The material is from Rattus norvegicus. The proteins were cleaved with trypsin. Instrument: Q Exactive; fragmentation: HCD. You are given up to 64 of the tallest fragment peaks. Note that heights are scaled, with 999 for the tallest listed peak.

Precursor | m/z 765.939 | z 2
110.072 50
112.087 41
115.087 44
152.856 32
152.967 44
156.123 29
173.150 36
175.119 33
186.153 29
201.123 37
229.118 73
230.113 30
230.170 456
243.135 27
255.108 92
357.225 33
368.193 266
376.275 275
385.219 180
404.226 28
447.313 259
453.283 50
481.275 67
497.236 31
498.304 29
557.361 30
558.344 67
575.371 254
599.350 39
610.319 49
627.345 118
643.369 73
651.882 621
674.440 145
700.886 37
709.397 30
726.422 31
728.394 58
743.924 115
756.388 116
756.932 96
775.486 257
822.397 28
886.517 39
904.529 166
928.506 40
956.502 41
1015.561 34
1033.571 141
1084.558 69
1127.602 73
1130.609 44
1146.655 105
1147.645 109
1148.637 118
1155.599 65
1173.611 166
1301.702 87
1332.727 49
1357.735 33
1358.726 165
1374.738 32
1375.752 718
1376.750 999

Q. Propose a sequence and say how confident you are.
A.
* LDRLEETVQAK(tmt) | 99%

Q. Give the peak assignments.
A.
y1+	376.275
y2+	447.313
y3+	575.371
y4+	674.440
y5+	775.486
y6+	904.529
y7+	1033.571
y8+	1146.655
y9++	651.882
y10++	709.397
b2+	229.118
b3+	385.219
b4+	498.304
b5+	627.345
b6+	756.388
b8+	956.502
b9+	1084.558
b10+	1155.599
y3-H2O+	557.361
y3-NH3+	558.344
y6-H2O+	886.517
y7-H2O+	1015.561
y9-NH3++	643.369
y10-NH3++	700.886
b3-NH3+	368.193
b4-NH3+	481.275
b5-NH3+	610.319
a2+	201.123
a3+	357.225
a5+	599.350
a6+	728.394
a8+	928.506
a10+	1127.602
parent-H2O++	756.932
int. LE	243.135
R-NH3 immonium	112.087
tag ion	230.170

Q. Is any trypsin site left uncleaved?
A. n = 1; after R3.

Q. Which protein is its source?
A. Coronin-1A (Coro1a, Q91ZN1), residues 451 to 461.

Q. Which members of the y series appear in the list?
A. y1, y2, y3, y4, y5, y6, y7, y8, y9 and y10.

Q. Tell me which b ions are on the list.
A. b2, b3, b4, b5, b6, b8, b9 and b10.